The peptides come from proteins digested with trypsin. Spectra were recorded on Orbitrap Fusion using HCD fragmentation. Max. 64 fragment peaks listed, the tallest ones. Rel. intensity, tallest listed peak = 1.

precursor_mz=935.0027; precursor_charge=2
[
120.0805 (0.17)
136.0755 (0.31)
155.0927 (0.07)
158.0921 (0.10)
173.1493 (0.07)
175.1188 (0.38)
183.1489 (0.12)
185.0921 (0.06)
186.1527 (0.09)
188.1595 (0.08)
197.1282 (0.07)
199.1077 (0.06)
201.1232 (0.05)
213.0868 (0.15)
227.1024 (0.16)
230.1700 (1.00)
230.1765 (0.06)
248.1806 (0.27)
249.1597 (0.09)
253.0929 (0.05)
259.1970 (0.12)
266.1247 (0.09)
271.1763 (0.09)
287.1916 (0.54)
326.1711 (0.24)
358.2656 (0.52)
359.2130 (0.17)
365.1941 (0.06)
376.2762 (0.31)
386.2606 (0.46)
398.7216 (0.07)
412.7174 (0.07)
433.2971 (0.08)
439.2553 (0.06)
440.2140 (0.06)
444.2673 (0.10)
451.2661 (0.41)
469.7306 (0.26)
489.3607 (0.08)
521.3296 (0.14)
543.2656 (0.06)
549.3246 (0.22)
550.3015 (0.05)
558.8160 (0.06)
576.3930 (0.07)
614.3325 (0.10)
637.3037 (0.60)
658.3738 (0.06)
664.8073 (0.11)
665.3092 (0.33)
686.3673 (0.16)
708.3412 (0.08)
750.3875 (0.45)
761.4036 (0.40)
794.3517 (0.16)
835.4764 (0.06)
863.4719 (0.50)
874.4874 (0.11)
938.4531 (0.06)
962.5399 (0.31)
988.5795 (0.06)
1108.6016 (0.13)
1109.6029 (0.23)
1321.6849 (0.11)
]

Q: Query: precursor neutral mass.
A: Take the m/z, subtract 1.00728, multiply what remains by 2, and you get 1867.991 Da.

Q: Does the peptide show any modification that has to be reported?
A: Yes. To report: a TMT 6/10/11-plex tag on the N-terminus.

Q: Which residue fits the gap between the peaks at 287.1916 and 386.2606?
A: Peak-to-peak difference 99.0690; matches valine (V), residue mass 99.0684.

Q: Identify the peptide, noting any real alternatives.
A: {"[TMT6plex]-GVYPDLLATSGDYLR": "confident, 99%"}

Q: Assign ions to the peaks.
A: 175.1188 y1; 451.2661 y3; 1108.6016 y10; 287.1916 b1; 386.2606 b2; 549.3246 b3; 761.4036 b5; 874.4874 b6; 158.0921 y1-17; 271.1763 y2-17; 259.1970 a1; 358.2656 a2; 521.3296 a3; 326.1711 PDL internal; 439.2553 PDLL internal; 136.0755 imm(Y); 230.1700 cleaved tag
Probably mixed in: [TMT6plex]-EYDLIVHQLATYPEVNNSIK[TMT6plex]/3 at m/z 935.51, with 376.2762 y1; 489.3607 y2; 576.3930 y3; 637.3037 b3; 750.3875 b4; 863.4719 b5; 962.5399 b6